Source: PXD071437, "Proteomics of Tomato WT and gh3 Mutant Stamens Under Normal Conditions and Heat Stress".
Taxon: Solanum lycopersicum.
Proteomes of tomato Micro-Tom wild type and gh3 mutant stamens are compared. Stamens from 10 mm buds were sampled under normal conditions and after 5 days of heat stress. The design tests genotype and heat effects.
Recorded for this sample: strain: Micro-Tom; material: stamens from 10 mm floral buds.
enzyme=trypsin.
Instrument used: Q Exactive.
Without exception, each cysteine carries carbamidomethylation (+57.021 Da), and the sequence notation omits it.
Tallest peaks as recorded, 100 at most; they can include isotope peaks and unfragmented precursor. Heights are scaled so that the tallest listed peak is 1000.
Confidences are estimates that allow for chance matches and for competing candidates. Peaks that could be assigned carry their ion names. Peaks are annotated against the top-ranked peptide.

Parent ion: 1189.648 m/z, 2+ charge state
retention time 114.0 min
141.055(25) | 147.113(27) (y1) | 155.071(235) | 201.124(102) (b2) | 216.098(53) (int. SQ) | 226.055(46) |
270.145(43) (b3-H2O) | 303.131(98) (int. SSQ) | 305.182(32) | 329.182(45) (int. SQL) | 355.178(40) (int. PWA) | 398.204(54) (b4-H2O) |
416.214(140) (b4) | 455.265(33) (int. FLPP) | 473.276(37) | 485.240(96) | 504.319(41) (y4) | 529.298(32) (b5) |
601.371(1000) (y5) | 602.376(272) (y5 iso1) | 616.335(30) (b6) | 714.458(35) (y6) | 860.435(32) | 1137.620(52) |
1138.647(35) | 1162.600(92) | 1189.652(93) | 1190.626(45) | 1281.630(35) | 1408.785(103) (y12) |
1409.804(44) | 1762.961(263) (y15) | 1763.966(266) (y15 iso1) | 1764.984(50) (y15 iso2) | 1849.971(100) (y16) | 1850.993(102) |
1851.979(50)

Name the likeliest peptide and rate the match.
- ISSQLSPWASALFEFLPPFIK - firm, 99%

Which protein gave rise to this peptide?
Pyrophosphate--fructose 6-phosphate 1-phosphotransferase subunit alpha (LOC101246811, A0A3Q7JDF2), residues 355 to 375.

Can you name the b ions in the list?
b2, b4, b5 and b6.

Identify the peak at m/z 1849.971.
The ion y16 accounts for m/z 1849.971: the last 16 residues (SPWASALFEFLPPFIK), charge 1+.